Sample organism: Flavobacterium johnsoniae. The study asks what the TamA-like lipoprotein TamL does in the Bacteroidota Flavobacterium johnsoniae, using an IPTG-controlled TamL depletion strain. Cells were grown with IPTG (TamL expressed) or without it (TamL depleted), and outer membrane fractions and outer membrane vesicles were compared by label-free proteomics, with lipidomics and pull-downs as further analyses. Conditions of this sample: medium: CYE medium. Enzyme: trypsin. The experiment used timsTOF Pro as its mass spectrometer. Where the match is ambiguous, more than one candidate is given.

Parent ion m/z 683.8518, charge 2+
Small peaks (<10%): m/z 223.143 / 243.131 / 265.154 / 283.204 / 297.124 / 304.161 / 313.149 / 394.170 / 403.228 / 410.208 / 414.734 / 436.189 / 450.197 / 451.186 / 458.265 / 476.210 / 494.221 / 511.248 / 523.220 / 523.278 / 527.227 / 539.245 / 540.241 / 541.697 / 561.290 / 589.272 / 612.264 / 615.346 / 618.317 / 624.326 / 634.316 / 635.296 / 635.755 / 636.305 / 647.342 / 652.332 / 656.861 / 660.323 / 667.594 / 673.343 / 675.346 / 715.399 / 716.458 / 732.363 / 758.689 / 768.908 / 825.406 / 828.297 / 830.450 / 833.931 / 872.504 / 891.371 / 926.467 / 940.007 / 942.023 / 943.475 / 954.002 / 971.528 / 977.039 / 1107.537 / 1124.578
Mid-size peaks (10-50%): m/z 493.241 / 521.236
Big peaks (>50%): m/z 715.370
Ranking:
1. EID[Dehydrated]QALPGASVER 85%
Mods: dehydration on D3
Chemical formula: C58H95N17O21
Bonds covered: 7 of 12
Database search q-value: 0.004
Precursor neutral mass: 1365.689 Da
Order taken from the database: E1-I2, D3-A5, A9-S10, E12-R13
Fragment matches: y(7) = 715.370, b(5)-H2O = 521.236, b(5) = 539.245, b(6)-H2O = 634.316, b(6) = 652.332, a(5) = 511.248, b(4)-H2O = 450.197, b(4)-NH3 = 451.186, y(11) = 1124.578, y(8)++ = 414.734, y(6) = 618.317, y(5) = 561.290, y(3) = 403.228, int(PGAS) = 313.149, y(2) = 304.161, precursor-NH3++ = 675.346, b(7)-NH3 = 732.363, b(2) = 243.131, y(11)-NH3 = 1107.537, b(6)-NH3 = 635.296